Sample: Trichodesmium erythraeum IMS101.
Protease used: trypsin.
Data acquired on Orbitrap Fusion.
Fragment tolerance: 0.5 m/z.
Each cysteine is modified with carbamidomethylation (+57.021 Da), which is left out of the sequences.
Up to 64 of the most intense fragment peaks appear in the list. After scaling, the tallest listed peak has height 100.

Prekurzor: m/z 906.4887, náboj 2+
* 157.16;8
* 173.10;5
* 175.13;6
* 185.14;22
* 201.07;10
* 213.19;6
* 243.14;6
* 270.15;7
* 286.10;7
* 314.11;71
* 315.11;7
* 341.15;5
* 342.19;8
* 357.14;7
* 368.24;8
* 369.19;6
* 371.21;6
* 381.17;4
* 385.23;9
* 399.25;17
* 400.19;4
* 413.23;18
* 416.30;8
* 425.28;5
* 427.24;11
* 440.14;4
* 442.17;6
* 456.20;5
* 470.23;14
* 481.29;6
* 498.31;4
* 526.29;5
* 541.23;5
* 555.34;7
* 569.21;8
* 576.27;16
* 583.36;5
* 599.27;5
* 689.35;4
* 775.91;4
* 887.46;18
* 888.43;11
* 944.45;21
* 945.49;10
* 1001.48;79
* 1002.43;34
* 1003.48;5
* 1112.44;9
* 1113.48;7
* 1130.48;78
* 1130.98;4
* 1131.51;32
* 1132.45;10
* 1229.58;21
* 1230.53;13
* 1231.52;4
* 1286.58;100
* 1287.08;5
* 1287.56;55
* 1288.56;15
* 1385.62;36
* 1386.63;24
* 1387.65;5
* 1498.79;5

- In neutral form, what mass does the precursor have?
  1810.963 Da, the result of (m/z minus 1.00728) times 2.

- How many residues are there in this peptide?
  Its length is 18 residues.

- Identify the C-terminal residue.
  That is arginine (R).

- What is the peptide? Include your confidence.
  IAEIVGVEGGPTICGLAR
P(correct): 99%
Other possibilities: none

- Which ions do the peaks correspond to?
  a2 or y1-H2O 157.16, y1 175.13, b2 185.14, a3 286.10, b3 314.11, y3-H2O 341.15, y3-NH3 342.19, a4 399.25, y4 416.30, b4 427.24, a5 498.31, b5 526.29, a6 555.34, y5 576.27, b6 583.36, y6 689.35, y8 887.46, y8 M+1 888.43, y9 944.45, y9 M+1 945.49, y10 1001.48, y10 M+1 1002.43, y11-H2O 1112.44, y11 1130.48, y12 1229.58, y12 M+1 1230.53, y13 1286.58, y14 1385.62, y14 M+1 1386.63, y15 1498.79

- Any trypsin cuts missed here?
  Missed sites: 0.

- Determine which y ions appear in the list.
  y1, y4, y5, y6, y8, y9, y10, y11, y12, y13, y14 and y15.

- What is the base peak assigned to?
  It is y13 at m/z 1286.58: the last 13 residues (GVEGGPTICGLAR), charge 1+.